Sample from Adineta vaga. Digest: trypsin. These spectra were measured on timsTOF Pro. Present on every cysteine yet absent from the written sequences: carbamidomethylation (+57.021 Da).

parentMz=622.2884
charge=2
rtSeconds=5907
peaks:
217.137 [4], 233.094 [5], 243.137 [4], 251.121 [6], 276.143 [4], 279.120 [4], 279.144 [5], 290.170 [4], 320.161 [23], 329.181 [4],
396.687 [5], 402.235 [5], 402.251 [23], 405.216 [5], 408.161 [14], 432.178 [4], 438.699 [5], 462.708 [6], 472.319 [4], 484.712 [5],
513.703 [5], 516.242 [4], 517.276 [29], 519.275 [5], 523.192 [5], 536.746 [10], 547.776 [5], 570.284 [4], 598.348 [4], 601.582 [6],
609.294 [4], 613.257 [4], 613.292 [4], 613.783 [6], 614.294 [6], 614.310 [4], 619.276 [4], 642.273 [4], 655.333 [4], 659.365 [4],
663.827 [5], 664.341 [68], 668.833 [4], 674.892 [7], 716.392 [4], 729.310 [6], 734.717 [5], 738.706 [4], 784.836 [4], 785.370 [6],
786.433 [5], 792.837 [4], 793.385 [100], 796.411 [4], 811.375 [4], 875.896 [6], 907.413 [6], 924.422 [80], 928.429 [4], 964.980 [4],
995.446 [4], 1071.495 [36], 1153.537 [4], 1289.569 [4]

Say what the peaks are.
{"y3+": 402.251, "y4+": 517.276, "y5+": 664.341, "y6+": 793.385, "y7+": 924.422, "y7++": 462.708, "y8+": 1071.495, "b3+": 320.161, "y7-NH3+": 907.413, "prec-H2O++": 613.292, "prec-NH3++": 613.783, "int FME": 408.161}

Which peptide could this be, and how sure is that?
TAFMEFDINR
Posterior probability: 99%
Other candidates: nothing close

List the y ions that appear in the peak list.
y3, y4, y5, y6, y7 and y8.

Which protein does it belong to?
EF-hand domain-containing protein (VCS650_LOCUS16764, A0A814JQT4, Adineta steineri), residues 20 to 29 (shared; other genes: 4).